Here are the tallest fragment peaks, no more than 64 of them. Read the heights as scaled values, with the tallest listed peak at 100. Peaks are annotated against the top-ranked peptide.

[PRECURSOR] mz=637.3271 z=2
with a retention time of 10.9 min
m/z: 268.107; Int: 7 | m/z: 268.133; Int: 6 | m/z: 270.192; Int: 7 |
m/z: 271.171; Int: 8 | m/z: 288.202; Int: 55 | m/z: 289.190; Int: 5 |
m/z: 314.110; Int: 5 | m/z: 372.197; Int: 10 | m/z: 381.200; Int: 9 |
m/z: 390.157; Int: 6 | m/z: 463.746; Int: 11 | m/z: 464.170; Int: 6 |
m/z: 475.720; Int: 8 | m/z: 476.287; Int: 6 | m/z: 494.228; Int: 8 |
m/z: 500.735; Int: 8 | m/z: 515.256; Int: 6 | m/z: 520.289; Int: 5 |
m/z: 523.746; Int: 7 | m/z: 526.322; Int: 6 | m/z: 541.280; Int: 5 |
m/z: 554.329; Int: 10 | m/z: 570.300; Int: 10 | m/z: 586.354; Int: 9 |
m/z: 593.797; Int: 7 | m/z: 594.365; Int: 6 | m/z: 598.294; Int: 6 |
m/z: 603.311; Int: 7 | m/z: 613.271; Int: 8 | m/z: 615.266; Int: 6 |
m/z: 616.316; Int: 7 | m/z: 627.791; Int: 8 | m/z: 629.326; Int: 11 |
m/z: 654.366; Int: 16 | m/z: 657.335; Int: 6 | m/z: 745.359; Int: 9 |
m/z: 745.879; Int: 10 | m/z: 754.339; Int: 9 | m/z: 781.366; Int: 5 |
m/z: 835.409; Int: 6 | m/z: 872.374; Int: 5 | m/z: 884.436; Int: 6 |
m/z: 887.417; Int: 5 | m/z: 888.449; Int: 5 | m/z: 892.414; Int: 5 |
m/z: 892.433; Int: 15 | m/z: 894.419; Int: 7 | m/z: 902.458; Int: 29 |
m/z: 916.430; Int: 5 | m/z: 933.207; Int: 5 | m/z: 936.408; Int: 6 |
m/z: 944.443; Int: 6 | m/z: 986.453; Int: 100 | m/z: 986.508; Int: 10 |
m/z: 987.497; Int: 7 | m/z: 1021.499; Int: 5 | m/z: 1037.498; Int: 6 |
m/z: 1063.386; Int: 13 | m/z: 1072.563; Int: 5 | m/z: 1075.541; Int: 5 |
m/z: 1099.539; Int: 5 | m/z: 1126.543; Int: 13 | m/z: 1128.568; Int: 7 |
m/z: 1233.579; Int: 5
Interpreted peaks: 288.20: y2+; 902.46: y8+; 372.20: b4+; 598.29: b6+; 986.45: b10+; 1099.54: b11+; 270.19: y2-H2O+; 1128.57: y10-NH3+; 570.30: a6+; 615.27: int(PESSVD)
First choice: AGSRPESSVDLR - 90%
Modified residues: none
Molecular formula: C51H88N18O20
Calculated mass: 1272.6422 Da
Backbone bonds with an ion: 4 of 11
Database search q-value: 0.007
Precursor neutral mass: 1272.640 Da

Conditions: The analysed material came from Mus musculus. Peptides were generated by digestion with trypsin. MS instrument: timsTOF Pro 2.